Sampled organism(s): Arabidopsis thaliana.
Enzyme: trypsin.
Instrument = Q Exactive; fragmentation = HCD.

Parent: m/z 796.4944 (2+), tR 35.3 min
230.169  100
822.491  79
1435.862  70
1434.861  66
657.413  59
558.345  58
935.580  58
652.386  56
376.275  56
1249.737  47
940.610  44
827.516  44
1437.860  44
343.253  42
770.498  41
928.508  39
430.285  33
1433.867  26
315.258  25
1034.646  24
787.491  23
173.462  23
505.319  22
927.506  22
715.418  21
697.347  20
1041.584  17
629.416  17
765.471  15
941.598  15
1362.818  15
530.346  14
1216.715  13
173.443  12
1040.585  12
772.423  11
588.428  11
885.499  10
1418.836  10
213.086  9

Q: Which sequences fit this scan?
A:
* (+229.16)-LSQVLGIFEK(+229.16) (secure, 99%)

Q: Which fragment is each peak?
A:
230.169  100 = whole tag
822.491  79 = y5
1435.862  70 = ?
1434.861  66 = ?
657.413  59 = b4
558.345  58 = b3
935.580  58 = y6
652.386  56 = y3
376.275  56 = y1
1249.737  47 = y9
940.610  44 = b7
827.516  44 = b6
1437.860  44 = ?
343.253  42 = b1
770.498  41 = b5
928.508  39 = ?
430.285  33 = b2
1433.867  26 = ?
315.258  25 = a1
1034.646  24 = y7
787.491  23 = prec-H2O++
173.462  23 = ?
505.319  22 = y2
927.506  22 = ?
715.418  21 = ?
697.347  20 = ?
1041.584  17 = ?
629.416  17 = a4
765.471  15 = y4
941.598  15 = ?
1362.818  15 = ?
530.346  14 = a3
1216.715  13 = b9
173.443  12 = ?
1040.585  12 = ?
772.423  11 = ?
588.428  11 = ?
885.499  10 = ?
1418.836  10 = ?
213.086  9 = ?

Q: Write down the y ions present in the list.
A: y1, y2, y3, y4, y5, y6, y7 and y9.

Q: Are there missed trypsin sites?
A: Missed sites: 0.

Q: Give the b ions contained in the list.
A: b1, b2, b3, b4, b5, b6, b7 and b9.